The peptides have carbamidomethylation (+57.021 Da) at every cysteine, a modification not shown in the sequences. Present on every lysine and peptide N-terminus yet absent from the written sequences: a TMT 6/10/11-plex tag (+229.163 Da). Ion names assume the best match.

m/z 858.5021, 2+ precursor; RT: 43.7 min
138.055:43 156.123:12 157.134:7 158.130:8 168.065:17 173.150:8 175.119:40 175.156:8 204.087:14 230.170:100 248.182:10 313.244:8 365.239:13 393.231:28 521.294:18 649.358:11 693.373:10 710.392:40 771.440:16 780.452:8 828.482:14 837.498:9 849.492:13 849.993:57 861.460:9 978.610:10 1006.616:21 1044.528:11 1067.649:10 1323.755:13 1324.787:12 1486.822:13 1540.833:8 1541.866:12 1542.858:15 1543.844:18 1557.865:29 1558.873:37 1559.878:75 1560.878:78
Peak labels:
y(1) 175.12
tag ion 230.17
a(1) 365.24
b(1) 393.23
b(2) 521.29
b(3) 649.36
y(7)-NH3 693.37
y(7) 710.39
b(10)++ 771.44
precursor-H2O++ 849.49
precursor-NH3++ 849.99
a(4) 978.61
b(4) 1006.62
y(8) 1067.65
y(10) 1323.76
b(10) 1541.87
b(10) isotope 1542.86
Peptide: YQQKPGQGPVR, 0.99
Modifications: only the fixed ones; Chemical formula: C71[13C]8H128N20[15N]2O20; Mass error: +0.7 ppm; Explained intensity: 48%; Cleavages seen: 5 of 10; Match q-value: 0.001; Protein: Ig-like domain-containing protein (A0AAA9SGJ8); Residues: 35-45; Cleavage: one end was not made by the enzyme; Order not shown by the fragments: P5-V10

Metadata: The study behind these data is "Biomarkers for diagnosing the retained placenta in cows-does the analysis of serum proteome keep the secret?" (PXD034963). The material is from Bos taurus. Conditions of this sample: material: serum; time: 12-24 h after calving; mixed groups: retained placenta and physiologic puerperium samples plus pooled internal standard. Cleavage enzyme: trypsin. Run on Q Exactive.